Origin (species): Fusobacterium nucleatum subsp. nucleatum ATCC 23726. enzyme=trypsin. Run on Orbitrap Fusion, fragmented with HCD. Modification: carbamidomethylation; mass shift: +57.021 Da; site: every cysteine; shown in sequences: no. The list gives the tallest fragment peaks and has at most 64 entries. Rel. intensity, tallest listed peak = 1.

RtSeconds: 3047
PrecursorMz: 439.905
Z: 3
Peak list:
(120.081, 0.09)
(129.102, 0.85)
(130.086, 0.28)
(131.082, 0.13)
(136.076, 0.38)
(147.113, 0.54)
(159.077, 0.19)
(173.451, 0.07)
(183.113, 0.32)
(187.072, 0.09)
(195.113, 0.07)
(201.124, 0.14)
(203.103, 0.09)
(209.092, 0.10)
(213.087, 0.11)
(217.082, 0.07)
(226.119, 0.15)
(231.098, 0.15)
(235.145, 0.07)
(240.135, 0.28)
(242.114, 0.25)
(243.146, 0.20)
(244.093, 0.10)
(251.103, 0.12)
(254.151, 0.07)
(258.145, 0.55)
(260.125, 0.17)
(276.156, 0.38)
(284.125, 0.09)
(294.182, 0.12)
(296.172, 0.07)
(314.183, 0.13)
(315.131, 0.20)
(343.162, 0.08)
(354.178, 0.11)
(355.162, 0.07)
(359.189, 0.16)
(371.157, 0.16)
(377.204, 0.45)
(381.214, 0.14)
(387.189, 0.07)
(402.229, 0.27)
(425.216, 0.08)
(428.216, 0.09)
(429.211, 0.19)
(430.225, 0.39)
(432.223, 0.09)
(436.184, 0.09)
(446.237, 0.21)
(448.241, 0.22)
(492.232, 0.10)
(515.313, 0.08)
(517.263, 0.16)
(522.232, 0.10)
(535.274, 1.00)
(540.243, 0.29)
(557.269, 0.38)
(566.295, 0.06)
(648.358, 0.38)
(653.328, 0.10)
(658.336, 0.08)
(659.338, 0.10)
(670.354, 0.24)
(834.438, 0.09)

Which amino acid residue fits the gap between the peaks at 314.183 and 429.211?
Observed difference: 115.028. Matching residue: aspartate (D). Residue mass: 115.027.

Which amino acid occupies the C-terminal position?
Lysine (K).

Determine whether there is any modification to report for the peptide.
Negative.

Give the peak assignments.
ion	m/z
y1-H2O	129.10
y1-NH3	130.09
internal SA-CO	131.08
y1	147.11
internal SA	159.08
internal IS-H2O	183.11
internal AD	187.07
internal IS	201.12
internal TE-CO	203.10
internal TE-H2O	213.09
b2-NH3	226.12
internal TE	231.10
internal SAT-H2O	242.11
b2	243.15
internal DQ	244.09
y2-H2O	258.15
internal SAT	260.13
y2	276.16
b3-H2O	296.17
b3	314.18
internal ADQ	315.13
y3	377.20
internal ADQL	428.22
b4	429.21
y4	448.24
y5-H2O	517.26
y5	535.27
b5-NH3	540.24
b5	557.27
y6	648.36
b6-NH3	653.33
b6	670.35

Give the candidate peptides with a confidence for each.
NKADQLISATEK (99%)

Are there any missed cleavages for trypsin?
1 left uncut: after K2.

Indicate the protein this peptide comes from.
Chaperone protein DnaK (dnaK, Q8RH05), residues 508 to 519.